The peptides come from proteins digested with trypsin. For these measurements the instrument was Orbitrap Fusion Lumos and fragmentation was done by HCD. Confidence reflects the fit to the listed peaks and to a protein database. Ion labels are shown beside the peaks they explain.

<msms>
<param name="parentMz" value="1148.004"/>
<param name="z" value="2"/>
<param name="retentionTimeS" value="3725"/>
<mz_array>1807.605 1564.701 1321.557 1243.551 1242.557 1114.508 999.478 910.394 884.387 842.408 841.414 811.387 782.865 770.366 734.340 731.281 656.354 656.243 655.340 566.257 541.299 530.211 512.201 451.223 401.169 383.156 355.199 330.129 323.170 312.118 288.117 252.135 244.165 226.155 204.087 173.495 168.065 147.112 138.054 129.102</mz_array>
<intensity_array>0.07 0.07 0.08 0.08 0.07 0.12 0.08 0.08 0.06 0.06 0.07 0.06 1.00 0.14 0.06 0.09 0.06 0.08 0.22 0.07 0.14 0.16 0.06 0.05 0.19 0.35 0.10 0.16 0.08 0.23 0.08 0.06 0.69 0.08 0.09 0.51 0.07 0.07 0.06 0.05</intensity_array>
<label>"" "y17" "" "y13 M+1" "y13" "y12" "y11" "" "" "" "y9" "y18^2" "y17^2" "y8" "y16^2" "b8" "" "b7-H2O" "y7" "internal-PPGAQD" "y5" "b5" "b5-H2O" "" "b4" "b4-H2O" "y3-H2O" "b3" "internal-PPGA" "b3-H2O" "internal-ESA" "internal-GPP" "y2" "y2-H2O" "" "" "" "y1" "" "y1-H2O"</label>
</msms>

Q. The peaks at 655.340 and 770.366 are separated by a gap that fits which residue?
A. Between the peaks lies a gap of 115.026, matching aspartate (D), for which the residue mass is 115.027.

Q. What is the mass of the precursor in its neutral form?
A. 2293.993 Da, calculated as (m/z − 1.00728) × 2.

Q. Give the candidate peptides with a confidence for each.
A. {"(ac)-AESAESGGPPGAQDSAADGGPAEPK": "99%"}